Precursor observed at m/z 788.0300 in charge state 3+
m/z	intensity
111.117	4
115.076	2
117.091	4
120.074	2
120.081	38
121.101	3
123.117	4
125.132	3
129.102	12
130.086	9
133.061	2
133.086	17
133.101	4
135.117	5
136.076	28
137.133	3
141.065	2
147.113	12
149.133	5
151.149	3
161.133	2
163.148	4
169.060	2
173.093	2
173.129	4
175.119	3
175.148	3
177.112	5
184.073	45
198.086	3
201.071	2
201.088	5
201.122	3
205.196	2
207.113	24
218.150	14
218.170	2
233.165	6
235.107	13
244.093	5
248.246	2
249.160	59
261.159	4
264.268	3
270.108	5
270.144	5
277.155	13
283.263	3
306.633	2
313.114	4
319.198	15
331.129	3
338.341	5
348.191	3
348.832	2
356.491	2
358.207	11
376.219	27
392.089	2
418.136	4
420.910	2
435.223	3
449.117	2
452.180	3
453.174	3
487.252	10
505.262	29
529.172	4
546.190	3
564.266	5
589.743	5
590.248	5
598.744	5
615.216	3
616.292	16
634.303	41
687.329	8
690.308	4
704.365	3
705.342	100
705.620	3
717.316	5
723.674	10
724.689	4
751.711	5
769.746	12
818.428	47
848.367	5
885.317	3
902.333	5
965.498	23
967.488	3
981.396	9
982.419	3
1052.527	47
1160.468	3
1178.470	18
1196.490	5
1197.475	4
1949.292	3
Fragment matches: 147.113 is y1 +K; 218.150 is y2 +A; 319.198 is y3 +T; 376.219 is y4 +G; 505.262 is y5 +E; 634.303 is y6 +E; 705.342 is y7 +A; 818.428 is y8 +L; 965.498 is y9 +F; 1052.527 is y10 +S; 277.155 is b2 +YI; 435.223 is b4 +GT; 564.266 is b5 +E; 981.396 is b10; 1196.490 is b12 +QS; 129.102 is y1-18; 130.086 is y1-17; 201.122 is y2-17; 358.207 is y4-18; 487.252 is y5-18; 616.292 is y6-18; 687.329 is y7-18; 717.316 is b8-18; 848.367 is b9-18; 1178.470 is b12-18; 249.160 is a2; 173.093 is int(TA); 201.088 is int(AE); 207.113 is int(SF-28); 233.165 is int(FL-28); 235.107 is int(SF); 244.093 is int(DQ); 261.159 is int(FL); 348.191 is int(ISF); 120.081 is imm F; 136.076 is imm Y
Rank 1: YIGTEGGGMDQSISFLAEEGTAK picked at isotope +1 (prob. 0.70); alternatively YIGTEGGGMDQ(deam)SISFLAEEGTAK (prob. 0.20)
A deamidated peptide is hard to tell from a heavier isotope of the unmodified one.
Protein: N-acetylgalactosamine kinase (GALK2, Q01415); Position in protein: 181-203; Organism: Homo sapiens; Measured neutral mass: 2361.068 Da (M+1 peak)

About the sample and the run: The sample was sourced from Homo sapiens. Digestion: trypsin. The peptide ions were fragmented by HCD.